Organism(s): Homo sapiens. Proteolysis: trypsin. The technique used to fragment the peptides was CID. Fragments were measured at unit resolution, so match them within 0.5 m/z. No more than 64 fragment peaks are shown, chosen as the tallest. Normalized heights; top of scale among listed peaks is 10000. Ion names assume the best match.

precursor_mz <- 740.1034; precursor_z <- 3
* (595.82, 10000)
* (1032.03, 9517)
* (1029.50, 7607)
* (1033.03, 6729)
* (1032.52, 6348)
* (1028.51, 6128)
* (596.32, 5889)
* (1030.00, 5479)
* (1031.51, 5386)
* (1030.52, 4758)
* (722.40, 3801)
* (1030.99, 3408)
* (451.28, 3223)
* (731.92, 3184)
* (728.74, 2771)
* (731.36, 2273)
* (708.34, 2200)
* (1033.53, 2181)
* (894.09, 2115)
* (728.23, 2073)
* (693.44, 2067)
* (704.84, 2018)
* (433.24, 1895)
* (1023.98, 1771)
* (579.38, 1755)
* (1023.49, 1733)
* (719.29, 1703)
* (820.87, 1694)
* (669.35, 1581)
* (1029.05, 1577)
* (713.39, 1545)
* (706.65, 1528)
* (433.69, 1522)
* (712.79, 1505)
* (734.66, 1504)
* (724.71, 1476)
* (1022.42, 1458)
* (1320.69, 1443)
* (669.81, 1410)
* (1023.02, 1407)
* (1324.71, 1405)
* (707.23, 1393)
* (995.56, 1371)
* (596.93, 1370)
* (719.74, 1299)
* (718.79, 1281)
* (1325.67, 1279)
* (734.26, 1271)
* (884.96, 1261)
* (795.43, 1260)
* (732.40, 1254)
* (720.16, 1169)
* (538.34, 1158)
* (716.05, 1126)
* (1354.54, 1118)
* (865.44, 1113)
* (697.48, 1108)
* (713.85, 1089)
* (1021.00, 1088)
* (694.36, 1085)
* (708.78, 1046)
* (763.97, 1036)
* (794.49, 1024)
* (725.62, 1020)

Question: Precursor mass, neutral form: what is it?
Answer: A neutral mass of 2217.288 Da follows from (m/z − 1.00728) × 3.

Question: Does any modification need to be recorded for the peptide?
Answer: Yes, the peptide has a TMTpro tag on the N-terminus, a TMTpro tag on K2 and a TMTpro tag on K11.

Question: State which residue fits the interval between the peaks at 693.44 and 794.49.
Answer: Delta = 101.05; match: threonine (T) (residue mass 101.05).

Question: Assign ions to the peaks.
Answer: y1 +K[TMTpro] at 451.28 | y2 +Q at 579.38 | y3 +N at 693.44 | y4 +T at 794.49 | y6 +FS at 1028.51 | b2 +[TMTpro]-QK[TMTpro] at 865.44 | b4²⁺ +PL at 538.34 | b5²⁺ +D at 595.82 | b6²⁺ +F at 669.35 | b7²⁺ +S at 713.39 | precursor-H2O³⁺ at 734.26 | y3 M+1 at 694.36

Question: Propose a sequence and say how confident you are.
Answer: [TMTpro]-QK[TMTpro]PLDFSTNQK[TMTpro], 99%

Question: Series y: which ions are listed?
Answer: y1, y2, y3, y4 and y6.

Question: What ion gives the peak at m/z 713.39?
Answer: The identity of the m/z 713.39 peak is b7²⁺: the first 7 residues (QKPLDFS), charge 2+.

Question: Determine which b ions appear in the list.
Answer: b2, b4, b5, b6 and b7.